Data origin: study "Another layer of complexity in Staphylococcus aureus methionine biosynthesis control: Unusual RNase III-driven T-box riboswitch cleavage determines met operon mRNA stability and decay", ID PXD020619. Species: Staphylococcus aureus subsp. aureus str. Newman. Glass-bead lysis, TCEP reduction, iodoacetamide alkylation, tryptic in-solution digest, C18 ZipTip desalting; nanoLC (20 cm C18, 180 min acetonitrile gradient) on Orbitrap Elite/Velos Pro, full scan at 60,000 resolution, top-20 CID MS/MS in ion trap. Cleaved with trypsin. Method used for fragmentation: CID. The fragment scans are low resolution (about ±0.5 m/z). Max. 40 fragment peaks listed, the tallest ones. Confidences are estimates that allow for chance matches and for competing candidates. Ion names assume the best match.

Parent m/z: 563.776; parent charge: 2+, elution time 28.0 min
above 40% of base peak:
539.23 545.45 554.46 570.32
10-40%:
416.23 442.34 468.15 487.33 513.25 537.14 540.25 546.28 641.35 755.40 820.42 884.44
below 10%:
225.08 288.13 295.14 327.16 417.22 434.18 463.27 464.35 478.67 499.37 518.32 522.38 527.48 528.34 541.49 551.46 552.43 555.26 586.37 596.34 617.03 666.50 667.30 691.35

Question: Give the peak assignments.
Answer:
327.16,y3
442.34,y4
513.25,y5
570.32,y6
641.35,y7
755.40,y8
884.44,y9
499.37,y10++
225.08,b2-H2O
468.15,b4-H2O
539.23,b5-H2O
596.34,b6-H2O
667.30,b7-H2O
586.37,a6
554.46,prec-H2O++

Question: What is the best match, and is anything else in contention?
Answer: ELENAGADATK(+8)
Reliability: 99%
Alternative assignments: none